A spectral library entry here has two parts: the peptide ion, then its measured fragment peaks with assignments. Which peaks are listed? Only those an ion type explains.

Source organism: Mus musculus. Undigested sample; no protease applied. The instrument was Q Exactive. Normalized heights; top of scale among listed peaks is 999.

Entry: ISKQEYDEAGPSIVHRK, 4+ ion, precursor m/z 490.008
101.071 101 immonium Q
102.055 151 immonium E
110.072 392 immonium H
129.102 999 y1-H2O+
136.076 395 immonium Y
147.112 102 y1+
173.128 218 a2+
201.123 154 b2+
375.196 81 b6++
440.274 103 y3+
539.347 129 y4+
836.507 203 y7+
893.531 234 y8+
964.550 157 y9+
1093.614 94 y10+
1628.799 89 y14+
1843.907 198 y16+
Reliability: 99%

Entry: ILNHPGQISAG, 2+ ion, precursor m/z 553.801
110.071 562 immonium H
147.076 578 y2+
199.180 431 a2+
227.175 188 b2+
234.107 196 y3+
283.140 180 int. PGQ
450.280 271 a4+
478.276 197 b4+
629.321 129 y7+
760.406 999 b7+
863.392 286 y9-NH3+
873.492 244 b8+
880.429 120 y9+
942.515 473 b9-H2O+
960.522 143 b9+
Reliability: 99%